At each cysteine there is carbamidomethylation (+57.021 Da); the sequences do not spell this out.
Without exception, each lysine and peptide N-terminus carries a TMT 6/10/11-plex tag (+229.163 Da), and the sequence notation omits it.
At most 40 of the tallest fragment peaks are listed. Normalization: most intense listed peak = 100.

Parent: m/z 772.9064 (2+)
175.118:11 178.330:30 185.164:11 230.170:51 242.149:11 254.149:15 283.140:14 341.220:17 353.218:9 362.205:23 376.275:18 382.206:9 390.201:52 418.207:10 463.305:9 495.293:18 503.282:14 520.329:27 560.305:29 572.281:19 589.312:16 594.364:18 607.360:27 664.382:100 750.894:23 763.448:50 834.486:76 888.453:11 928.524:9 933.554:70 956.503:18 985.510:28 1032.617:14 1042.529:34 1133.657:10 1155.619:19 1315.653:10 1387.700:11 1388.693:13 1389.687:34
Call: CLGPPTTPGPYR - very high, 99%
Theoretical neutral mass: 1543.8020 Da
Precursor error: -2.4 ppm
Explained intensity: 34%
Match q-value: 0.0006
From protein: DNA-3-methyladenine glycosylase (MPG, P29372)
Location: 61-72
Neutral mass: 1543.798 Da
Fragment assignments: 390.201 is b1 | 230.170 is tag ion | 1042.529 is y10 | 560.305 is b3 | 985.510 is y9 | 362.205 is a1 | 1155.619 is y11 | 572.281 is y5-NH3 | 956.503 is b7 | 589.312 is y5 | 503.282 is b2 | 175.118 is y1 | 888.453 is y8 | 418.207 is y3-NH3

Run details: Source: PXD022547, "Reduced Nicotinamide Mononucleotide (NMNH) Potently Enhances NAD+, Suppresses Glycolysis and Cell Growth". The biological material was derived from Homo sapiens. Sample conditions: material: cultured cells. Cleavage enzyme: trypsin. Acquired on Orbitrap Fusion Lumos with HCD.